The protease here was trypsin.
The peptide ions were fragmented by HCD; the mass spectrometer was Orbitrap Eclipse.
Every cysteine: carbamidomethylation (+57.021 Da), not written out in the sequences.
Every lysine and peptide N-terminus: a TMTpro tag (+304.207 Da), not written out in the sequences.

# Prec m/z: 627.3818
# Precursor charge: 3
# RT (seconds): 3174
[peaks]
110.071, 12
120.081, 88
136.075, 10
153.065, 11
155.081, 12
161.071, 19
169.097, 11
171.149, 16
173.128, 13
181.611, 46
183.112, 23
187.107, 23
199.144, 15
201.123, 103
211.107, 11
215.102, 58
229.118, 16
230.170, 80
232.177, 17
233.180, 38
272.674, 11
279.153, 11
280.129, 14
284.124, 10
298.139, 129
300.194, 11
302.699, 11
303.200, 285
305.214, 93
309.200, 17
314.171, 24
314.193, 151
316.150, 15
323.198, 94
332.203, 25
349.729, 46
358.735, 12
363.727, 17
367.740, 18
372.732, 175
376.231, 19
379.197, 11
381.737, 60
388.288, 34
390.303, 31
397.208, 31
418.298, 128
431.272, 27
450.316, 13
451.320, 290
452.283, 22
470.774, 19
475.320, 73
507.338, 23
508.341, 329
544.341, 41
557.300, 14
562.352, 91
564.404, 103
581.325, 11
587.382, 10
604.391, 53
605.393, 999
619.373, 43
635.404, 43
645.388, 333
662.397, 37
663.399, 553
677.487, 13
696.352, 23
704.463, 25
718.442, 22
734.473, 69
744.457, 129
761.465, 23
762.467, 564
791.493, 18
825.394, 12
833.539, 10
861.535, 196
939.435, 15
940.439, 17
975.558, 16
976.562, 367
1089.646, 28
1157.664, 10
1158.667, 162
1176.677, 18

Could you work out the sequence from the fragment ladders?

The precursor at m/z 627.3818 with charge 3+ has a neutral mass of 1879.124 Da.

y series | from C-terminus | start H2O + H+ (19.018):
y1 451.320: +432.302 = K(+304.21)
y2 508.341: +57.021 = G
y3 605.393: +97.052 = P
y4 704.463: +99.070 = V
y5 791.493: +87.030 = S
Intact peptide (MH+) less the final y ion: 1088.64 = residues left unassigned

b series from the N-terminal end, starting value H+ (1.007):
b1 418.298: +417.291 = L/I with the terminal +304.21
b2 475.320: +57.022 = G
b3 562.352: +87.032 = S
b4 663.399: +101.047 = T
b5 762.467: +99.068 = V
b6 861.535: +99.068 = V
b7 976.562: +115.027 = D
b8 1089.646: +113.084 = L/I
b9 1176.677: +87.031 = S

The peptide comes out as LGSTVVDLSVPGK, calculated mass 1879.128 Da. These steps cannot tell L from I.

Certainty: 99%
Marked peaks:
ion	m/z
int(PG)	155.081
int(SV-H2O)	169.097
int(VV-CO)	171.149
int(TV-CO)	173.128
int(TV-H2O)	183.112
int(SV)	187.107
int(VV)	199.144
int(TV)	201.123
int(VD)	215.102
int(DL)	229.118
int(DLS-H2O)	298.139
y3++	303.200
whole tag	305.214
int(VVD)	314.171
int(DLS)	316.150
a1	390.303
b1	418.298
y1	451.320
b2	475.320
y2	508.341
b3-H2O	544.341
b3	562.352
y3-H2O	587.382
y3	605.393
a4	635.404
b4-H2O	645.388
b4	663.399
y4	704.463
a5	734.473
b5-H2O	744.457
b5	762.467
y5	791.493
a6	833.539
b6	861.535
b7	976.562
b8	1089.646
b9-H2O	1158.667
b9	1176.677